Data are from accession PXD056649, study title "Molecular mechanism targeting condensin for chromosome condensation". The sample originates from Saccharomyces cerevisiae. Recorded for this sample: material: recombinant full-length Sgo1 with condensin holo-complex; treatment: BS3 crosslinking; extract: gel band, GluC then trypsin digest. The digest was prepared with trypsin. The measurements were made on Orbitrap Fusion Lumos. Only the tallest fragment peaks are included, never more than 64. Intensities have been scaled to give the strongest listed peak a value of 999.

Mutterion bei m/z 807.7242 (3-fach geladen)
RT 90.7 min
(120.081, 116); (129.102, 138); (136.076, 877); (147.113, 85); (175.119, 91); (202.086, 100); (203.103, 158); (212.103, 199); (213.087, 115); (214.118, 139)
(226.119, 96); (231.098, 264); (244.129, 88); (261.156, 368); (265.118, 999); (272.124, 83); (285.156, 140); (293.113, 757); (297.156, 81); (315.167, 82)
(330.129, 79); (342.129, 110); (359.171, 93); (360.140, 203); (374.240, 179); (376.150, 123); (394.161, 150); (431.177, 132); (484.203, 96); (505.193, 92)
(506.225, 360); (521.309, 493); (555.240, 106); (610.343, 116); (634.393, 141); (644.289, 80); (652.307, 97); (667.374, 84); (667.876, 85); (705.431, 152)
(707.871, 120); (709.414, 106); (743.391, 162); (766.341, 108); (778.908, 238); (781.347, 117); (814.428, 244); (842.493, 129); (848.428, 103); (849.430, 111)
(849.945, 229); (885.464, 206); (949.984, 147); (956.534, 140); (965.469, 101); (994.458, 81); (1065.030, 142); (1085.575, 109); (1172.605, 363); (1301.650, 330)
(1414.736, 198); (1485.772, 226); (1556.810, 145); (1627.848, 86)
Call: YETEEAAAAALESENHAIFLNK
Match confidence: 99%
Modifications: none | Chemical formula: C106H161N27O38 | Calculated mass: 2420.1496 Da | Cleavages seen: 20 of 21 | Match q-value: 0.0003 | Source protein: Meiotic activator RIM4 (RIM4, P38741) | Residues whose order the peaks leave open: Y1-E2
Marked peaks:
120.08: imm F
129.10: y1-H2O
136.08: imm Y
147.11: y1
203.10: internal-ET-CO
213.09: internal-ET-H2O
214.12: internal-AAA
231.10: internal-ET
244.13: y2-NH3
261.16: y2
265.12: a2
272.12: internal-EAA
285.16: internal-AAAA
293.11: b2
330.13: internal-EEA
342.13: internal-ETE-H2O
360.14: internal-ETE
374.24: y3
376.15: b3-H2O
394.16: b3
431.18: internal-TEEA
505.19: b4-H2O
521.31: y4
634.39: y5
705.43: y6
707.87: y12^2
743.39: y13^2
778.91: y14^2
814.43: y15^2
842.49: y7
849.95: y16^2
885.46: y17^2
949.98: y18^2
956.53: y8
1065.03: y20^2
1085.58: y9
1172.61: y10
1301.65: y11
1414.74: y12
1485.77: y13
1556.81: y14
1627.85: y15